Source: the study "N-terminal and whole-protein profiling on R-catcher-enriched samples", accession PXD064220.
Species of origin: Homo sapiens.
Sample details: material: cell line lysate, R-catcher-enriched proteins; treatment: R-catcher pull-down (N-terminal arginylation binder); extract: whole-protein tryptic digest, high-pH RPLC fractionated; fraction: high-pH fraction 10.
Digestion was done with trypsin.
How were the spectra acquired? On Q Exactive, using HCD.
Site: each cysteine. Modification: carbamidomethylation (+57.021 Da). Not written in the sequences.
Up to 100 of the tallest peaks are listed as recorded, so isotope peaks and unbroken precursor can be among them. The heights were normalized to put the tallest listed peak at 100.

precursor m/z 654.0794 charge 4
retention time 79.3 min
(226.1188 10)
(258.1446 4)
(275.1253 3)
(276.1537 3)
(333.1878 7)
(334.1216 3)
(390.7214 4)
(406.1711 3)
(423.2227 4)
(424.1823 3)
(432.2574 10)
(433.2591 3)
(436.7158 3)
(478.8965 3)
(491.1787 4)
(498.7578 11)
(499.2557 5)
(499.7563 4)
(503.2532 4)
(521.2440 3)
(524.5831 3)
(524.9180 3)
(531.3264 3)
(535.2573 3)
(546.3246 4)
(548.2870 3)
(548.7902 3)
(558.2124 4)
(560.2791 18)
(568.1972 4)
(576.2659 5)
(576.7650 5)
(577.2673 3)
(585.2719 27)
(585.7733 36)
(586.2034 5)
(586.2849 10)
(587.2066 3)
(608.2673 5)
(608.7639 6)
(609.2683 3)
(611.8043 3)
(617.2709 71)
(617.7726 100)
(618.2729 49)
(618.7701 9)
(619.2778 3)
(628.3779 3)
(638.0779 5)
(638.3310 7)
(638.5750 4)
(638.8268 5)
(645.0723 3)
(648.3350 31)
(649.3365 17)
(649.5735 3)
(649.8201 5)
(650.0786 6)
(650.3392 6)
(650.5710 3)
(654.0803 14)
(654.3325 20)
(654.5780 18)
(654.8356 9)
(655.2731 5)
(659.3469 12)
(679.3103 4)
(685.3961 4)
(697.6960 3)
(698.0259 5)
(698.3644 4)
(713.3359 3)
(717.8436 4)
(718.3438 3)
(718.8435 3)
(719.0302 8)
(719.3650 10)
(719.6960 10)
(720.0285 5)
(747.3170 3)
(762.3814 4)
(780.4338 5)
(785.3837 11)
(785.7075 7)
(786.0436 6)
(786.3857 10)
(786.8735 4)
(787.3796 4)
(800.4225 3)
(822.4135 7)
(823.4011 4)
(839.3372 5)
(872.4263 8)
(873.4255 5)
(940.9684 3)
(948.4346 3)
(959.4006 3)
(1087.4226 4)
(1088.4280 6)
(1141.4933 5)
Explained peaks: 333.1878 y6-H2O++ | 390.7214 y7++ | 478.8965 y12+++ | 524.5831 y13+++ | 524.9180 y13+++ isotope | 535.2573 y9++ | 546.3246 y5 | 638.0779 precursor-CH4SO++++ | 638.3310 precursor-CH4SO++++ isotope | 649.5735 precursor-H2O++++ | 649.8201 precursor-NH3++++ | 654.0803 precursor++++ | 654.3325 precursor++++ isotope | 654.5780 precursor++++ 2nd isotope | 717.8436 y12++ | 718.3438 y12++ isotope | 718.8435 y12++ 2nd isotope | 719.0302 y18+++ | 719.3650 y18+++ isotope | 719.6960 y18+++ 2nd isotope | 720.0285 y18+++ 3rd isotope | 780.4338 y7
Peptide candidates:
1. (fo)-TSNKPLM(ox)IIHHLDECPHSQALK (confidence 25%)
2. TS(fo)NKPLM(ox)IIHHLDECPHSQALK (confidence 5%)